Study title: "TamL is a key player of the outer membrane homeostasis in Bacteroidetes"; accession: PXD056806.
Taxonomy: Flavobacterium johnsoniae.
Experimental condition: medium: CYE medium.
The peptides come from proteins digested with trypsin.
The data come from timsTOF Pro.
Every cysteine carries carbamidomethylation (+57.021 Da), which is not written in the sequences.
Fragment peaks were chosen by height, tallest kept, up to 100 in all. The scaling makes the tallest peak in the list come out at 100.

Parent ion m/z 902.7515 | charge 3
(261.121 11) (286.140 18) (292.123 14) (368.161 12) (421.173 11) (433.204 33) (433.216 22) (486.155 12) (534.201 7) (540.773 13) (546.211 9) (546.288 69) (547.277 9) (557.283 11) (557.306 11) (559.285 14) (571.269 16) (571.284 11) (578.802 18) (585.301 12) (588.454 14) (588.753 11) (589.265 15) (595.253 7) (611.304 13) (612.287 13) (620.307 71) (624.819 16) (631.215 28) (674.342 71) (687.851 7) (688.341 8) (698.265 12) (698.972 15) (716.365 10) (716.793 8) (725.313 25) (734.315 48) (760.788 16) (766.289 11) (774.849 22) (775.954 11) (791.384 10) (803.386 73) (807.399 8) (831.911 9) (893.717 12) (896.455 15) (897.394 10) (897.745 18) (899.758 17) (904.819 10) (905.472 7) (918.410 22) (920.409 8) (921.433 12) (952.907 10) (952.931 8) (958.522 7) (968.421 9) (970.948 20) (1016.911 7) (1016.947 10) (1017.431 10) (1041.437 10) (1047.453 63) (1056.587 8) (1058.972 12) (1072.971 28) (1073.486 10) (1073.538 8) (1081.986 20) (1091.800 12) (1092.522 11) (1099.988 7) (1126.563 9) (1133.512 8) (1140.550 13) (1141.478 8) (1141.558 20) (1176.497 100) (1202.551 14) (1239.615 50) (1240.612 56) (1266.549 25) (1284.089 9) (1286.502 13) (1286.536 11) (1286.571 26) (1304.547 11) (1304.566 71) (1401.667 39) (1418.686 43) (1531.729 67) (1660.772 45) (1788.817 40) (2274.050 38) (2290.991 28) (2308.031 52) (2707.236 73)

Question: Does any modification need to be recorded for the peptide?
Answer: No modification to report.

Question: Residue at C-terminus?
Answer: Arginine [R].

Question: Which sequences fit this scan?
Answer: DGLIWSHSPFVYQEEDEQIEER (secure, 99%)

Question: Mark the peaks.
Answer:
* 286.140 = b3+
* 421.173 = YQE internal
* 433.204 = y3+
* 546.288 = y4+
* 557.306 = a5+
* 585.301 = b5+
* 588.753 = y9++
* 611.304 = b11-H2O++
* 620.307 = b11++
* 674.342 = y5+
* 725.313 = y11-H2O++
* 734.315 = y11++
* 774.849 = y12-H2O++
* 791.384 = b7-H2O+
* 803.386 = y6+
* 897.394 = y14-NH3++
* 918.410 = y7+
* 1016.947 = b17++
* 1047.453 = y8+
* 1140.550 = b10+
* 1176.497 = y9+
* 1202.551 = y19-NH3++
* 1239.615 = b11+
* 1240.612 = b11+ isotope
* 1266.549 = b21++
* 1286.536 = y10-H2O+
* 1304.566 = y10+
* 1788.817 = b15+
* 2274.050 = b19+
* 2290.991 = y18-NH3+
* 2308.031 = y18+

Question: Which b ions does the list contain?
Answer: b3, b5, b10, b11, b15, b17, b19 and b21.